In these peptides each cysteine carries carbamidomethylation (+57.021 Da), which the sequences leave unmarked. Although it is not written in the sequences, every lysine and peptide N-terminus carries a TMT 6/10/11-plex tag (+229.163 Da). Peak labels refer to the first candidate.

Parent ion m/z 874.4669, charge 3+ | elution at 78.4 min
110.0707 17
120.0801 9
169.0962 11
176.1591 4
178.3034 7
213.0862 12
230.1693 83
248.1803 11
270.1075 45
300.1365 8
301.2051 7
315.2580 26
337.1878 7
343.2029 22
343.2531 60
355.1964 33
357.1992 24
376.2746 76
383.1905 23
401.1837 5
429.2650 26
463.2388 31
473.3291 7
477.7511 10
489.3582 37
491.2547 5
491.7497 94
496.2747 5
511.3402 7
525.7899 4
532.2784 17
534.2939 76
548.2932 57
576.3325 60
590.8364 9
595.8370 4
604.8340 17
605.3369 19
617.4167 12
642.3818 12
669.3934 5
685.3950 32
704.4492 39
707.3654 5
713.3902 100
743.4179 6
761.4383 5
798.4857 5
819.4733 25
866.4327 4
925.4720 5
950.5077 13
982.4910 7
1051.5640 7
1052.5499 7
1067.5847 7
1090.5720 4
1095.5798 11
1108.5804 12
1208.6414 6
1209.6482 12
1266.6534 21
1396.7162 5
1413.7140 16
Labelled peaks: 376.2746 -> y1, 489.3582 -> y2, 617.4167 -> y3, 704.4492 -> y4, 819.4733 -> y5, 950.5077 -> y6, 1051.5640 -> y7, 1108.5804 -> y8, 1266.6534 -> y10, 1413.7140 -> y11, 707.3654 -> y11²⁺, 301.2051 -> b1, 429.2650 -> b2, 576.3325 -> b3, 713.3902 -> b4, 357.1992 -> b4²⁺, 925.4720 -> b6, 463.2388 -> b6²⁺, 982.4910 -> b7, 491.7497 -> b7²⁺, 1095.5798 -> b8, 548.2932 -> b8²⁺, 604.8340 -> b9²⁺, 1090.5720 -> y8-H2O, 685.3950 -> a4, 1067.5847 -> a8, 213.0862 -> int PD, 270.1075 -> int PDG, 383.1905 -> int PDGL, 496.2747 -> int PDGLI, 110.0707 -> imm H, 120.0801 -> imm F, 230.1693 -> tag ion, 605.3369 -> b9²⁺ M+1
Peptide candidates:
#1 AQFHPDGLIFGTGTMDSQIK 0.99
Modifications: only the fixed ones
Formula: C112[13C]8H187N27[15N]2O34S
Monoisotopic mass: 2620.3725 Da
Mass error: +2.4 ppm
Intensity explained: 71%
Backbone bonds with an ion: 17 of 19
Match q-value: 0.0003
Specificity: one end was not made by the enzyme

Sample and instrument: Species listed for the study: Homo sapiens and Mus musculus. Sample conditions: method: TMT isobaric labelling, high pH reversed-phase fractionation, nanoLC-MS/MS DDA; fraction: fraction 3. The proteins were cleaved with trypsin. Fragment ions were generated by HCD.